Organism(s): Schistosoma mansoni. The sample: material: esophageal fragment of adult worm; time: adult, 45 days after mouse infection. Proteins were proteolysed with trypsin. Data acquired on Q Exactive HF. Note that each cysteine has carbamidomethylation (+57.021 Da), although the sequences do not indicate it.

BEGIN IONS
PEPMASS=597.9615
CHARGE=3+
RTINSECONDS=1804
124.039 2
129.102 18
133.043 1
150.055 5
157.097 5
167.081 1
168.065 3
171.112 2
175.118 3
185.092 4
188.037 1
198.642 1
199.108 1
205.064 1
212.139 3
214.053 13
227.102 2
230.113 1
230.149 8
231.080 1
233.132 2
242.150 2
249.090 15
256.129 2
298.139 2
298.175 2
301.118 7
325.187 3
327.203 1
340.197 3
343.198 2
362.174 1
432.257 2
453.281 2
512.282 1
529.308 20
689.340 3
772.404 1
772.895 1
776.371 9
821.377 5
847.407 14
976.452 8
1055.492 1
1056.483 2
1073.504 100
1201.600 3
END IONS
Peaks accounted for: 175.118 is y1 | 432.257 is y4 | 529.308 is y5 | 689.340 is y6 | 776.371 is y7 | 847.407 is y8 | 976.452 is y9 | 1073.504 is y10 | 1201.600 is y11 | 772.404 is y15++ | 249.090 is b2 | 362.174 is b3 | 512.282 is y5-NH3 | 1055.492 is y10-H2O | 1056.483 is y10-NH3 | 185.092 is b2-CH4SO | 231.080 is b2-H2O | 298.175 is b3-CH4SO | 171.112 is internal LG | 199.108 is internal PE-CO | 212.139 is internal TK-H2O | 227.102 is internal PE | 230.113 is internal GAT | 230.149 is internal TK | 242.150 is internal LGA | 298.139 is internal PEA | 327.203 is internal TKP | 343.198 is internal LGAT | 133.043 is Imm-C(cam)
Assignment: TM[+15.9949]LGATKPEASCPGSIR [confident]
PTMs: oxidation on M2; Chemical formula: C73H126N22O26S2; Monoisotopic mass: 1790.8655 Da; Matched intensity: 74%; Cleavages seen: 11 of 16; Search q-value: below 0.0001; Organism: Schistosoma mansoni; Order not fixed by the main ion series: T1-M2, G4-T6, G14-I16